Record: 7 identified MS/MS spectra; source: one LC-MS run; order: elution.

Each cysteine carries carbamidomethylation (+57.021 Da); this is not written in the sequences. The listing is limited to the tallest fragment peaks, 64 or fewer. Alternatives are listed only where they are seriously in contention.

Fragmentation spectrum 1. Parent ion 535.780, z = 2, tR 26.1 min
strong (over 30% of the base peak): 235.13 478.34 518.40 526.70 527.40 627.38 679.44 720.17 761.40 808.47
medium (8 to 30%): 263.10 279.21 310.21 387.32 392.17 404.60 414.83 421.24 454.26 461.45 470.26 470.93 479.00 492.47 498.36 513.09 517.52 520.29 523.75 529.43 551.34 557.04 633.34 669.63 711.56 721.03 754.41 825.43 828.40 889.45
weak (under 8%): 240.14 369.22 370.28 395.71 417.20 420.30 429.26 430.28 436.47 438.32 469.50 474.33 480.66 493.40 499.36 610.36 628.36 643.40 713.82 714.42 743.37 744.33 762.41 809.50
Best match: DFEKIQKY
Reliability: high, 99%
Matched intensity: 37%
Source protein: Protocadherin Fat 4 (FAT4, Q6V0I7)
Peak labels: 235.13 is a(2); 263.10 is b(2); 310.21 is y(2); 392.17 is b(3); 420.30 is y(3)-H2O; 421.24 is y(3)-NH3; 438.32 is y(3); 478.34 is y(7)++; 520.29 is b(4); 526.70 is parent-H2O++; 551.34 is y(4); 633.34 is b(5); 679.44 is y(5); 743.37 is b(6)-H2O; 744.33 is b(6)-NH3; 761.40 is b(6); 762.41 is b(6) M+1; 808.47 is y(6); 809.50 is y(6) M+1; 889.45 is b(7)

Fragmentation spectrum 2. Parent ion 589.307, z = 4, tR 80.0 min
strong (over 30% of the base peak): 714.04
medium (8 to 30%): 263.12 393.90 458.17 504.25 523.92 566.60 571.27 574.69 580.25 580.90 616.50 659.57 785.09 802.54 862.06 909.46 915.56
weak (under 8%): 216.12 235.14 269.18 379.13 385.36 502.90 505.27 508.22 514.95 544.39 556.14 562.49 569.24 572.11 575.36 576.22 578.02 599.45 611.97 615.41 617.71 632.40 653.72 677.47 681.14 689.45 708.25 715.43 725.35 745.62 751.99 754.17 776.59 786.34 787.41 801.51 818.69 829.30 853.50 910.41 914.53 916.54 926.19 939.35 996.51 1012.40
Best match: TNYEAGKDDYVKALPGQLKPF
Reliability: high, 99%
Matched intensity: 45%
Source protein: Glutathione S-transferase P (GSTP1, P09211)
Peak labels: 216.12 is b(2); 263.12 is y(2); 379.13 is b(3); 393.90 is y(7)++; 504.25 is y(4); 505.27 is y(4) M+1; 508.22 is b(4); 523.92 is b(14)+++; 599.45 is y(11)++; 616.50 is y(17)+++; 632.40 is y(5); 659.57 is y(18)+++; 689.45 is y(6); 714.04 is y(19)+++; 785.09 is b(14)++; 786.34 is y(7); 787.41 is y(7) M+1; 862.06 is b(16)++

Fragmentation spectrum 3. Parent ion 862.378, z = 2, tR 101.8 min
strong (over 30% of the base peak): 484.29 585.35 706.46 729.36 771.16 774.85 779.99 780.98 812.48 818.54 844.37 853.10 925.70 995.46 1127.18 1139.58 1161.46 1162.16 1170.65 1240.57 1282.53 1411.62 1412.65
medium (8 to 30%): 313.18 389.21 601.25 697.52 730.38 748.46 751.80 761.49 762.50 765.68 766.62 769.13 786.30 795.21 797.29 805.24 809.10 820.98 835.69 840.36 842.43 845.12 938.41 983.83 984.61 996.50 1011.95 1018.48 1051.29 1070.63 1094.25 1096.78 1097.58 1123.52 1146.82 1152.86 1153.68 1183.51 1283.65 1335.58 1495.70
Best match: TATDPDQGPNGEVEFF
Reliability: fairly high, 90%
Matched intensity: 26%
Source protein: Protocadherin-12 (PCDH12, Q9NPG4)
Peak labels: 313.18 is y(2); 389.21 is b(4); 601.25 is b(6); 729.36 is b(7); 730.38 is b(7) M+1; 786.30 is b(8); 853.10 is parent-H2O++; 938.41 is y(8); 995.46 is y(9); 996.50 is y(9) M+1; 1123.52 is y(10); 1183.51 is b(12); 1282.53 is b(13); 1283.65 is b(13) M+1; 1335.58 is y(12); 1411.62 is b(14); 1412.65 is b(14) M+1

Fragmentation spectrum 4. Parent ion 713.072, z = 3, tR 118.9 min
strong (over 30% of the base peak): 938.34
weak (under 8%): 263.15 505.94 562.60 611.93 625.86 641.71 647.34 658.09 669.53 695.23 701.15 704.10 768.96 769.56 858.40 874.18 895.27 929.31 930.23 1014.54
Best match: KSRESLPVIIVANEPLQPF
Reliability: high, 99%
Matched intensity: 85%
Source protein: Protocadherin Fat 4 (FAT4, Q6V0I7)
Peak labels: 263.15 is y(2); 505.94 is b(9)++; 562.60 is b(10)++; 768.96 is b(14)++; 874.18 is b(16)++; 938.34 is b(17)++; 1014.54 is y(9)

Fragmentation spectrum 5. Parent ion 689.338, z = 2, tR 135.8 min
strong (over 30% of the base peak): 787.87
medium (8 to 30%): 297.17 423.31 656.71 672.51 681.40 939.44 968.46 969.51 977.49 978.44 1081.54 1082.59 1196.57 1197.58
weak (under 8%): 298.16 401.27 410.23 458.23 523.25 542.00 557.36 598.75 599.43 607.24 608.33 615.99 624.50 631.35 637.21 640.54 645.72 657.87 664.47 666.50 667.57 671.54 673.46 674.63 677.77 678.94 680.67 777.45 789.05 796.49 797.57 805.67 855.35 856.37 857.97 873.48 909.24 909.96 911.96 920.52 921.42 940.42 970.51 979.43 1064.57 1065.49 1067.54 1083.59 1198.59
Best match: TLWGPEGNILDY
Reliability: high, 99%
Matched intensity: 27%
Source protein: Alpha-N-acetylglucosaminidase (NAGLU, P54802)
Peak labels: 297.17 is y(2); 401.27 is b(3); 410.23 is y(3); 458.23 is b(4); 523.25 is y(4); 637.21 is y(5); 666.50 is b(6)-H2O; 855.35 is b(8); 856.37 is b(8) M+1; 920.52 is y(8); 921.42 is y(8) M+1; 968.46 is b(9); 969.51 is b(9) M+1; 977.49 is y(9); 1064.57 is b(10)-NH3; 1065.49 is b(10)-NH3 M+1; 1081.54 is b(10); 1196.57 is b(11)

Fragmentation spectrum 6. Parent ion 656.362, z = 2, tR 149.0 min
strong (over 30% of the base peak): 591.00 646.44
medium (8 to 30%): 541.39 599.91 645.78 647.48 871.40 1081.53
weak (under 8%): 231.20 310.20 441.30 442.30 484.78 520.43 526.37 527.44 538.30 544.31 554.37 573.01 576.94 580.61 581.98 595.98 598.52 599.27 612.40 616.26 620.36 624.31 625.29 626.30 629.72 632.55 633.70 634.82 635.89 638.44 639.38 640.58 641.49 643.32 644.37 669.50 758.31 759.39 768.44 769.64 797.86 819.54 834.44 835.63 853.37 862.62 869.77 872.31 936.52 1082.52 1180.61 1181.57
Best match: SSGSGPGLDLPLVL
Reliability: fairly high, 90%
Matched intensity: 21%
Source protein: Sex hormone-binding globulin (SHBG, P04278)
Peak labels: 441.30 is y(4); 442.30 is y(4) M+1; 554.37 is y(5); 625.29 is b(8)-H2O; 643.32 is b(8); 758.31 is b(9); 759.39 is b(9) M+1; 853.37 is b(10)-H2O; 871.40 is b(10); 872.31 is b(10) M+1; 1081.53 is b(12); 1082.52 is b(12) M+1; 1180.61 is b(13); 1181.57 is b(13) M+1

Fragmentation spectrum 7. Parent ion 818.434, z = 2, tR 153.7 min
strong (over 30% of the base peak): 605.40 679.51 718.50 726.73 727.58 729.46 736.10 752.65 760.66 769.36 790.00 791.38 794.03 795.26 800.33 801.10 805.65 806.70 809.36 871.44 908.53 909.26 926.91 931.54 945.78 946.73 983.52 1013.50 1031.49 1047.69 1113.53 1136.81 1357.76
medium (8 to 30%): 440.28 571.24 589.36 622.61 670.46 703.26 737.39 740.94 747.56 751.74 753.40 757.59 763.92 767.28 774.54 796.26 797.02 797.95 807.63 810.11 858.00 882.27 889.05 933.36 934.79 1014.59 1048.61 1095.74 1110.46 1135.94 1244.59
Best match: SVDSSINQSIGGVILF
Reliability: fairly high, 90%
Matched intensity: 25%
Source protein: Fructose-bisphosphate aldolase B (ALDOB, P05062)
Peak labels: 571.24 is b(6)-H2O; 589.36 is b(6); 605.40 is y(6); 703.26 is b(7); 718.50 is y(7); 805.65 is y(8); 809.36 is parent-H2O++; 933.36 is y(9); 1031.49 is b(10); 1047.69 is y(10); 1048.61 is y(10) M+1; 1244.59 is b(13); 1357.76 is b(14)

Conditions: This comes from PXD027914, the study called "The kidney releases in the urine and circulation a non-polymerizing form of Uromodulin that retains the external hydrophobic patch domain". Taxon: Homo sapiens. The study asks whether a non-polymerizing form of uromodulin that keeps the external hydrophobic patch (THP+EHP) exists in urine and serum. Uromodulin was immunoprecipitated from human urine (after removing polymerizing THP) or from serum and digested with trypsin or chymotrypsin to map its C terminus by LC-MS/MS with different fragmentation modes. Experimental condition: method: Orbitrap Fusion Lumos, chymotrypsin digest, CID. The enzyme used for digestion was chymotrypsin. Which fragmentation method? CID. Low-resolution MS/MS; allow 0.5 m/z on fragment masses.